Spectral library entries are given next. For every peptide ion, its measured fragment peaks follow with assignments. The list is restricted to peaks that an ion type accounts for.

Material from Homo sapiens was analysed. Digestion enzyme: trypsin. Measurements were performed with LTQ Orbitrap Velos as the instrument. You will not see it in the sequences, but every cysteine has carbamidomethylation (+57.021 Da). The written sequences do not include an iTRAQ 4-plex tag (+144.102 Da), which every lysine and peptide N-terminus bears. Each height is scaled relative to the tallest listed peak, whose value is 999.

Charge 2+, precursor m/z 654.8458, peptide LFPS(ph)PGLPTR
112.087; 38 [imm(R-NH3)]
120.081; 80 [imm(F)]
145.108; 921 [intact tag]
155.082; 67 [PG internal]
157.108; 20 [y1-H2O]
158.093; 77 [y1-NH3]
171.113; 75 [GL internal]
175.119; 351 [y1]
181.097; 43 [PT-H2O internal]
199.108; 164 [PT internal]
230.198; 380 [a1]
258.194; 619 [b1]
259.140; 112 [y2-NH3]
265.059; 24 [PS(ph) internal]
268.166; 74 [PGL internal]
276.169; 25 [y2]
320.694; 27 [y6^2+]
355.208; 52 [y3-H2O]
356.193; 693 [y3-NH3]
373.220; 374 [y3]
377.267; 63 [a2]
405.261; 119 [b2]
469.279; 41 [y4-NH3]
486.303; 112 [y4]
543.325; 112 [y5]
571.336; 109 [b4-H3PO4]
622.368; 37 [y6-H2O]
623.352; 104 [y6-NH3]
640.378; 999 [y6]
709.399; 125 [y7-H3PO4]
806.452; 917 [y8-H3PO4]
953.518; 52 [y9-H3PO4]
Certainty: 0.99

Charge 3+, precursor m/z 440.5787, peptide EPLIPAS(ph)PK
141.102; 74 [PA-CO internal]
145.108; 77 [intact tag]
169.097; 91 [PA internal]
183.149; 37 [PL-CO internal]
194.637; 150 [y2^2+]
211.144; 65 [PL internal]
229.148; 253 [y3-H3PO4^2+]
246.157; 85 [a1]
264.667; 72 [y4-H3PO4^2+]
274.152; 359 [b1]
291.215; 177 [y1]
313.193; 115 [y5-H3PO4^2+]
324.228; 13 [PLI internal]
336.095; 78 [PAS(ph) internal]
362.181; 136 [y5^2+]
370.254; 11 [y2-H2O]
371.204; 225 [b2]
388.267; 401 [y2]
456.293; 220 [a3]
457.289; 351 [y3-H3PO4]
466.277; 15 [b3-H2O]
484.288; 999 [b3]
528.326; 302 [y4-H3PO4]
555.265; 14 [y3]
569.378; 112 [a4]
597.372; 223 [b4]
625.378; 184 [y5-H3PO4]
723.356; 11 [y5]
Certainty: 0.99

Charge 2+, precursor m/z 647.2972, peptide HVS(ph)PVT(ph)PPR
110.071; 111 [imm(H)]
112.087; 78 [imm(R-NH3)]
145.108; 530 [intact tag]
157.108; 36 [y1-H2O]
158.092; 66 [y1-NH3]
175.119; 676 [y1]
254.176; 69 [a1]
255.145; 142 [y2-NH3]
272.172; 197 [y2]
282.168; 273 [b1]
351.214; 132 [y3-H2O]
352.196; 157 [y3-NH3]
369.224; 999 [y3]
381.237; 74 [b2]
450.258; 434 [b3-H3PO4]
452.261; 203 [y4-H3PO4]
547.311; 66 [b4-H3PO4]
551.336; 35 [y5-H3PO4]
Certainty: 0.99